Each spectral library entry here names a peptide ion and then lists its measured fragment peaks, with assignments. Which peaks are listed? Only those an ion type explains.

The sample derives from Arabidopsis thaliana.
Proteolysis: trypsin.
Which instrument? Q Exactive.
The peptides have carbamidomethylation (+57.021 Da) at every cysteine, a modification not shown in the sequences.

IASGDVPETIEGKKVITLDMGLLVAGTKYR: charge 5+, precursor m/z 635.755
454.273 -> 2 y8²⁺
539.322 -> 4 y10²⁺
543.275 -> 2 b6
570.277 -> 1 internal PETIE
604.841 -> 4 y11²⁺
624.346 -> 16 y5
662.359 -> 6 y12²⁺
688.410 -> 3 y19³⁺
695.387 -> 29 y6
718.893 -> 5 y13²⁺
731.414 -> 4 y20³⁺
769.430 -> 9 y14²⁺
794.452 -> 28 y7
802.796 -> 10 y22³⁺
825.962 -> 4 y15²⁺
878.158 -> 100 y24³⁺
907.534 -> 22 y8
939.547 -> 3 y17²⁺
1020.610 -> 3 y9
1032.108 -> 3 y19²⁺
1077.644 -> 17 y10
1096.631 -> 8 y20²⁺
1208.687 -> 7 y11
1323.710 -> 12 y12
1537.840 -> 5 y14
Reliability: almost certain, 99%

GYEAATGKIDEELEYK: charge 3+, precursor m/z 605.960
552.297 -> 13 y4
583.801 -> 23 y9²⁺
612.312 -> 32 y10²⁺
662.831 -> 50 y11²⁺
689.341 -> 15 b13²⁺
698.351 -> 43 y12²⁺
724.866 -> 11 y13-H2O²⁺
733.873 -> 81 y13²⁺
778.387 -> 9 b8
789.387 -> 50 y14-H2O²⁺
792.379 -> 6 y6-H2O
798.395 -> 76 y14²⁺
810.388 -> 26 y6
925.410 -> 79 y7
1038.499 -> 100 y8
1166.580 -> 11 y9
1223.610 -> 55 y10
1324.673 -> 23 y11
Reliability: almost certain, 99%